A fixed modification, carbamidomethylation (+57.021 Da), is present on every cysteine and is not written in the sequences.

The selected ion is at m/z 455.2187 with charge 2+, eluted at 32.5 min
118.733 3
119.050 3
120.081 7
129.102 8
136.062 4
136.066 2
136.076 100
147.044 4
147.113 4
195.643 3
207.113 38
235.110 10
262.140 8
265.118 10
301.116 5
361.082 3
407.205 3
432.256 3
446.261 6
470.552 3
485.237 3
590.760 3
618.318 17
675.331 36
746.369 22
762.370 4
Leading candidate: YAGGDALDK
Probability: 0.99
Modified residues: none; Formula: C39H60N10O15; Mass error: -1.2 ppm; Share of listed intensity explained: 81%; Cleavages seen: 6 of 8; Order not shown by the fragments: G4-D5, A6-L7
Annotation: 147.113 (y1 +K), 262.140 (y2 +D), 446.261 (y4 +AL), 618.318 (y6 +GD), 675.331 (y7 +G), 746.369 (y8 +A), 235.110 (b2 +YA), 129.102 (y1-18), 207.113 (a2), 301.116 (internal-AGGD), 136.076 (Imm-Y)

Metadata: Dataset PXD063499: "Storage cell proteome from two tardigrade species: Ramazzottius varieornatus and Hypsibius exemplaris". Species listed for the study: Ramazzottius varieornatus and Hypsibius exemplaris. Experimental condition: material: storage cells; treatment: starved 48 h. Enzymatic digestion was performed using trypsin. These are HCD spectra acquired on Orbitrap Exploris 480.